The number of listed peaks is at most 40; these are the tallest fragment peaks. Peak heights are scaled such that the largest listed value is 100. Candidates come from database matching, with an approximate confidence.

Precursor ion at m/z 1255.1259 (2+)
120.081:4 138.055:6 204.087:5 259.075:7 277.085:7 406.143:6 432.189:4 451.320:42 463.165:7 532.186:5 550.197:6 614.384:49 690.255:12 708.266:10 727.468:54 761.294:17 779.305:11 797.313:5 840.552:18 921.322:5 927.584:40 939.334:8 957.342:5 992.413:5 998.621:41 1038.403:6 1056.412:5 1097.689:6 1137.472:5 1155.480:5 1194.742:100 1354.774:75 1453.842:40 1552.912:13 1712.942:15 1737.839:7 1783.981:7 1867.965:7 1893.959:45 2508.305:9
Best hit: EM(ox)FGSGTAC(cam)VVC(cam)PVASILYK(tmtpro)
Certainty: 99%
Calculated mass: 2508.2387 Da; Intensity explained: 84%; Cleavages seen: 14 of 19
Assigned peaks: imm(F) = 120.081 | b2-H2O = 259.075 | b2 = 277.085 | b3-H2O = 406.143 | int. TAC(cam)V = 432.189 | y1 = 451.320 | b4-H2O = 463.165 | b5-H2O = 550.197 | y2 = 614.384 | b7-H2O = 708.266 | y3 = 727.468 | b8-H2O = 779.305 | b8 = 797.313 | y4 = 840.552 | y5 = 927.584 | b9-H2O = 939.334 | b9 = 957.342 | b10-CH4SO = 992.413 | y6 = 998.621 | b10-H2O = 1038.403 | b10 = 1056.412 | y7 = 1097.689 | b11-H2O = 1137.472 | b11 = 1155.480 | y8 = 1194.742 | y9 = 1354.774 | y10 = 1453.842 | y11 = 1552.912 | y12 = 1712.942 | y13 = 1783.981

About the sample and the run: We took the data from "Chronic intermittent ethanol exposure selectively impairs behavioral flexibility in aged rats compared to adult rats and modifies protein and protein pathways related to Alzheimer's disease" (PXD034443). Sample: Rattus norvegicus. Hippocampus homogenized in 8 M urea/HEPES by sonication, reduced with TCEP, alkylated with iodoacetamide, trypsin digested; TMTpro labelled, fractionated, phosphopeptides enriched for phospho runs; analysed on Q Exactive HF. Conditions of this sample: material: hippocampus; time: young adult (8 weeks old at start); tmt mix: ethanol gavage and water gavage rats; fraction: 6. Proteolysis: trypsin. Acquisition instrument: Q Exactive HF.